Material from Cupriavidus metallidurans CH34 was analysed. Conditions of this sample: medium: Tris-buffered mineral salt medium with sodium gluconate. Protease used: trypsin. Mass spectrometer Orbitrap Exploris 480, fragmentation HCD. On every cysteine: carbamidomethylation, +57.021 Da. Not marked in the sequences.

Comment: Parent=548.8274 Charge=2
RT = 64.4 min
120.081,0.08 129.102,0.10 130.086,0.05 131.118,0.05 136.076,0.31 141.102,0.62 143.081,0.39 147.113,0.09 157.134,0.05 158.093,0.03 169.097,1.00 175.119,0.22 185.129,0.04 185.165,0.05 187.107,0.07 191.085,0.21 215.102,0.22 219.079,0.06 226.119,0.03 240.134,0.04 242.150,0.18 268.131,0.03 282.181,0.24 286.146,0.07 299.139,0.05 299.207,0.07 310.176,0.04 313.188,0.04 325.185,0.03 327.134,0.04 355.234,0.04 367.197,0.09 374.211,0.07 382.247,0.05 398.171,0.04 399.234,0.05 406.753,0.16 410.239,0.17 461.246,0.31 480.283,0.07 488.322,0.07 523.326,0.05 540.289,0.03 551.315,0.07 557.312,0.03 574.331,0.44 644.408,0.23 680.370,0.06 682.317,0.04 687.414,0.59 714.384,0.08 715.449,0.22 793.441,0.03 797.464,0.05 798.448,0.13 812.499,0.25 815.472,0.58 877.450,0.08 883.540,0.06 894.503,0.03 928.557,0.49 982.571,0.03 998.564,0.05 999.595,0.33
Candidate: PALQLISAQR
Probability correct: 99%
Mods: none
Theoretical neutral mass: 1095.6400 Da
Share of listed intensity explained: 60%
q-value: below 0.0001
Source protein: RNA-binding protein, containing KH domain (Rmet_2190, Q1LLA7)
Organism: Cupriavidus metallidurans
Annotation:
120.081,0.08 [n/a] 129.102,0.10 [n/a] 130.086,0.05 [n/a] 131.118,0.05 [n/a] 136.076,0.31 [n/a] 141.102,0.62 [a2+] 143.081,0.39 [n/a] 147.113,0.09 [n/a] 157.134,0.05 [internal-AL-CO] 158.093,0.03 [y1-NH3+] 169.097,1.00 [b2+] 175.119,0.22 [y1+] 185.129,0.04 [internal-AL] 185.165,0.05 [n/a] 187.107,0.07 [n/a] 191.085,0.21 [n/a] 215.102,0.22 [n/a] 219.079,0.06 [n/a] 226.119,0.03 [n/a] 240.134,0.04 [n/a] 242.150,0.18 [internal-LQ] 268.131,0.03 [n/a] 282.181,0.24 [b3+] 286.146,0.07 [n/a] 299.139,0.05 [n/a] 299.207,0.07 [n/a] 310.176,0.04 [n/a] 313.188,0.04 [internal-ALQ] 325.185,0.03 [n/a] 327.134,0.04 [n/a] 355.234,0.04 [internal-LQL] 367.197,0.09 [n/a] 374.211,0.07 [y3+] 382.247,0.05 [a4+] 398.171,0.04 [n/a] 399.234,0.05 [y7-H2O++] 406.753,0.16 [n/a] 410.239,0.17 [b4+] 461.246,0.31 [y4+] 480.283,0.07 [n/a] 488.322,0.07 [n/a] 523.326,0.05 [b5+] 540.289,0.03 [n/a] 551.315,0.07 [n/a] 557.312,0.03 [n/a] 574.331,0.44 [y5+] 644.408,0.23 [n/a] 680.370,0.06 [n/a] 682.317,0.04 [n/a] 687.414,0.59 [y6+] 714.384,0.08 [n/a] 715.449,0.22 [n/a] 793.441,0.03 [n/a] 797.464,0.05 [y7-H2O+] 798.448,0.13 [y7-NH3+] 812.499,0.25 [n/a] 815.472,0.58 [y7+] 877.450,0.08 [n/a] 883.540,0.06 [n/a] 894.503,0.03 [n/a] 928.557,0.49 [y8+] 982.571,0.03 [y9-NH3+] 998.564,0.05 [n/a] 999.595,0.33 [y9+]
Probable co-eluting peptide: SMYYALGYK, charge 2, m/z 548.26; its peaks: y1+ 147.113, b2+ 219.079, y2+ 310.176, y3+ 367.197, y4+ 480.283, y5+ 551.315, y6+ 714.384, y7+ 877.450